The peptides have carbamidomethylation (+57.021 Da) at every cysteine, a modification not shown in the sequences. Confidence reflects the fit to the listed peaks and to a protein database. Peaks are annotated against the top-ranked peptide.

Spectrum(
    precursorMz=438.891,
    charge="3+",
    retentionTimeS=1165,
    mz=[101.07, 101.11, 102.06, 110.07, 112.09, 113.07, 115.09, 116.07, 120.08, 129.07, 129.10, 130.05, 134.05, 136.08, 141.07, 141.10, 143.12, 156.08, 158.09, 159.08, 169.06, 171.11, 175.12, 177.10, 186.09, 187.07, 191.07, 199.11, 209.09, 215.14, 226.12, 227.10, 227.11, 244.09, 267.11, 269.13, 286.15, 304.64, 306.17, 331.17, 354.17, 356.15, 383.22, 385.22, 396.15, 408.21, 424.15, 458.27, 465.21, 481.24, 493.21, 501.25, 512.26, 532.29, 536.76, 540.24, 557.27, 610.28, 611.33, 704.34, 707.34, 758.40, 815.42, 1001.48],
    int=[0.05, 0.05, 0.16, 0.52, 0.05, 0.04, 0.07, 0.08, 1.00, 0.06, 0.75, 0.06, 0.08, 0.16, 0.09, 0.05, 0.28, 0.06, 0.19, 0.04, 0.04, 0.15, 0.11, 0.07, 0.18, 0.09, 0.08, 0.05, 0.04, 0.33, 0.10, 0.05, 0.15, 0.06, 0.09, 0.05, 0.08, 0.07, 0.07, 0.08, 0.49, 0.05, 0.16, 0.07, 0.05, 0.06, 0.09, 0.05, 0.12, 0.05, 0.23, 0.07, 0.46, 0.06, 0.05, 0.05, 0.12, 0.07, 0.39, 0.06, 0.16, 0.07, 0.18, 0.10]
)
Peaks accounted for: 227.11 [y2 +HA]; 383.22 [y3 +R]; 512.26 [y4 +E]; 611.33 [y5 +V]; 306.17 [y5(2+)]; 758.40 [y6 +F]; 815.42 [y7 +G]; 408.21 [y7(2+)]; 1001.48 [y9 +GE]; 501.25 [y9(2+)]; 536.76 [y10(2+) +A]; 557.27 [b6]; 704.34 [b7 +F]; 226.12 [b2-17]; 113.07 [b2-18(2+)]; 177.10 [b4-18(2+)]; 540.24 [b6-17]; 101.11 [a1]; 101.07 [internal-AG-28]; 129.07 [internal-AG]; 158.09 [internal-NA-28]; 159.08 [internal-GE-28]; 169.06 [internal-GE-18]; 186.09 [internal-NA]; 187.07 [internal-GE]; 244.09 [internal-GEG]; 286.15 [internal-ER]; 385.22 [internal-VER]; 532.29 [internal-FVER]; 102.06 [immonium E]; 110.07 [immonium H]; 112.09 [immonium R-17]; 120.08 [immonium F]
First choice: KNAGEGFVERHA
Match probability: 0.99
Lower-ranked matches: -
Molecular formula: C56H87N19O18; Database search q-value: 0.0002; Observed mass: 1313.651 Da; Order not shown by the fragments: K1-N2, G4-E5, H11-A12

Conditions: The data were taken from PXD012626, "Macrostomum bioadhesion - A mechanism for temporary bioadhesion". The material is from Macrostomum lignano. The sample: strain: DV1; material: tail tissue; extract: deglycosylated. Protein digestion was performed with Lys-N. Measured on Q Exactive (HCD).